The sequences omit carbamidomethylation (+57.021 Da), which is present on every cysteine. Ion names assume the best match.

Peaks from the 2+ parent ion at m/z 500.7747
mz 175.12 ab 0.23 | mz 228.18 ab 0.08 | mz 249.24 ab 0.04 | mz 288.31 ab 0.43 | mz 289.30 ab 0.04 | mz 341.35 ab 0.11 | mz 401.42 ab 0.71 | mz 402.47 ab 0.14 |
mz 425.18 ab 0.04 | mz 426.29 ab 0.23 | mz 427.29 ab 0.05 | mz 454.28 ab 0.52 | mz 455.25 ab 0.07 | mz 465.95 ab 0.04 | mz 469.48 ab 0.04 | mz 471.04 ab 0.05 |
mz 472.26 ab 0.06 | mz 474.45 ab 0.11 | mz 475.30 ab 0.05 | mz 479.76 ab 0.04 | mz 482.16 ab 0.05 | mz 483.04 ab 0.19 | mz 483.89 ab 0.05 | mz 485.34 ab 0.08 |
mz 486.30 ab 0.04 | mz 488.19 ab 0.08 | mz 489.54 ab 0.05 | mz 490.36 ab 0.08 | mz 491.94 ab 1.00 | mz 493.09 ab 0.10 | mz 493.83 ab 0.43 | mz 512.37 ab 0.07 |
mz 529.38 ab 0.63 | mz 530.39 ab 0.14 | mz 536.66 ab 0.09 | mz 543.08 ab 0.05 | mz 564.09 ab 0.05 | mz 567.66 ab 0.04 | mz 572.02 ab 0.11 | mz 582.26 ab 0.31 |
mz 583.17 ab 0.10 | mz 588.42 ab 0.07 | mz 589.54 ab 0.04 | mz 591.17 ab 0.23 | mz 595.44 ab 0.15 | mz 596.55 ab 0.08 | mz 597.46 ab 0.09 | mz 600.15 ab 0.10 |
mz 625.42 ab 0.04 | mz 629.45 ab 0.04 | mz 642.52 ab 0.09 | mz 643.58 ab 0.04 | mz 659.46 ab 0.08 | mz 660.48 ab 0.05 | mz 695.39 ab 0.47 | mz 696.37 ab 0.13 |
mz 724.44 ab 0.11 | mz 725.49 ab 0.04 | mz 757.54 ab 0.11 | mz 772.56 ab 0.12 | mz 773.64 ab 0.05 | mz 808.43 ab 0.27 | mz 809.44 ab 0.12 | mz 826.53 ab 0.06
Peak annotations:
175.12 y1 +R
288.31 y2 +L
401.42 y3 +L
529.38 y4 +Q
642.52 y5 +L
757.54 y6 +D
472.26 b4
826.53 b7 +QLL
512.37 y4-NH3
625.42 y5-NH3
454.28 b4-H2O
582.26 b5-H2O
695.39 b6-H2O
808.43 b7-H2O
491.94 prec-H2O 2+
402.47 y3 isotope
530.39 y4 isotope
583.17 b5-H2O isotope
643.58 y5 isotope
Proposed sequence: ENDLQLLR 99%
Modifications: none | Molecular formula: C42H73N13O15 | Calculated mass: 999.5349 Da | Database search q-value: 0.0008 | Measured neutral mass: 999.535 Da | Order taken from the database: E1-N2

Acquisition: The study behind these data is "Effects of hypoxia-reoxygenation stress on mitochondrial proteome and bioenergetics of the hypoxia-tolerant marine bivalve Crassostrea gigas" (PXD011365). Organism: Magallana gigas. The study asks how hypoxia-reoxygenation stress changes mitochondrial function and the mitochondrial proteome and phosphoproteome of the hypoxia-tolerant Pacific oyster. Gill mitochondria from oysters exposed to normoxia (control), 24 h hypoxia, or hypoxia followed by 1 h reoxygenation were analysed. Total mitochondrial proteome (n=3 per condition) and phosphoprotein-enriched fractions (n=5 per condition) were measured. Digested with trypsin. MS2 resolution: low (0.5 m/z tolerance).